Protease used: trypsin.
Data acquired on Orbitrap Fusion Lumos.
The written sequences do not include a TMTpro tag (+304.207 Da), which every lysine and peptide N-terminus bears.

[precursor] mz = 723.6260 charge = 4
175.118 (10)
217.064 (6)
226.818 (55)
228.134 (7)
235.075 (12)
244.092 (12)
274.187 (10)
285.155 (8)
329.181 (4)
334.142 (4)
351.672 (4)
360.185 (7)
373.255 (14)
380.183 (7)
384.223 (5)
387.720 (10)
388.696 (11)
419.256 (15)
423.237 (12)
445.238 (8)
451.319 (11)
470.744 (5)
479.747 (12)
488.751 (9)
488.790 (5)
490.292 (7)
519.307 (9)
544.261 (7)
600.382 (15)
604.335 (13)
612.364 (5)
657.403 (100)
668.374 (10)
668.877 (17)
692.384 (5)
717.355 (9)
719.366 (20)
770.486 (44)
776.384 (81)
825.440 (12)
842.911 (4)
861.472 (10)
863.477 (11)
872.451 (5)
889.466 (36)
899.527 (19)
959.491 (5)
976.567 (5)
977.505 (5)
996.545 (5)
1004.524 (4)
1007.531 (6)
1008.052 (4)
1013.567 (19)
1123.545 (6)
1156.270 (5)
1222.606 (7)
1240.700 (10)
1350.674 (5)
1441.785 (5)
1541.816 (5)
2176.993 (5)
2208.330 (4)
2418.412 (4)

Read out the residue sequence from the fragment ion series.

For precursor m/z 723.6260 and charge 4+: neutral mass 2890.475 Da.

Here is the y series, read from the C-terminus and starting from water plus a proton (19.018):
y1 175.118: +156.100 = R
y2 274.187: +99.069 = V
y3 373.255: +99.068 = V
y5 600.382: +227.127 = possibly A + R, or L/I + N, or Q + V (order not shown)
y6 657.403: +57.021 = G
y7 770.486: +113.083 = L/I
y8 899.527: +129.041 = E
y9 1013.567: +114.040 = N
y? 1240.700: +227.133 = possibly A + R, or L/I + N, or Q + V (order not shown)
y? 1541.816: +301.116 = possibly D + W (order not shown)
Last y ion to whole peptide (MH+): 1349.67 = a gap that this step does not resolve

The b ladder begins at 1.007 (a proton) and is read from the N-terminus:
b1 419.256: +418.249 = N with the terminal +304.21
b2 490.292: +71.036 = A
b3 604.335: +114.043 = N
b4 719.366: +115.031 = D
b5 776.384: +57.018 = G
b6 889.466: +113.082 = L/I
b8 1123.545: +234.079 = possibly M(+15.99) + S (order not shown)
b9 1222.606: +99.061 = V
b10 1350.674: +128.068 = Q

The steps fix NANDGL<gap 234.079>VQ<gap 301.116><gap 227.133>NELG<gap 227.127>VVR, where a mass stands for residues that they leave open. Mass does not tell L from I, so L stands for either.

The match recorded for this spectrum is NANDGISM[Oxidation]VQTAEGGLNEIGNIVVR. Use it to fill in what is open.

Gap 234.079 -> SM[Oxidation] (234.067)
Gap 301.116 -> TAE (301.127)
Gap 227.133 -> GGL (227.127)
Gap 227.127 -> NI (227.127)
Calculated mass 2890.478 Da; observed 2890.475 Da.

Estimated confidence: confident
Assignments: 175.118 is y1; 274.187 is y2; 373.255 is y3; 600.382 is y5; 657.403 is y6; 770.486 is y7; 899.527 is y8; 1013.567 is y9; 1240.700 is y12; 1541.816 is y15; 419.256 is b1; 490.292 is b2; 604.335 is b3; 719.366 is b4; 776.384 is b5; 889.466 is b6; 1123.545 is b8; 1222.606 is b9; 1350.674 is b10; 996.545 is y9-17; 861.472 is a6; 217.064 is int(SM[Oxidation]-18); 228.134 is int(VQ); 235.075 is int(SM[Oxidation]); 244.092 is int(NE); 285.155 is int(GLN); 329.181 is int(VQT); 334.142 is int(SM[Oxidation]V); 384.223 is int(GNIV)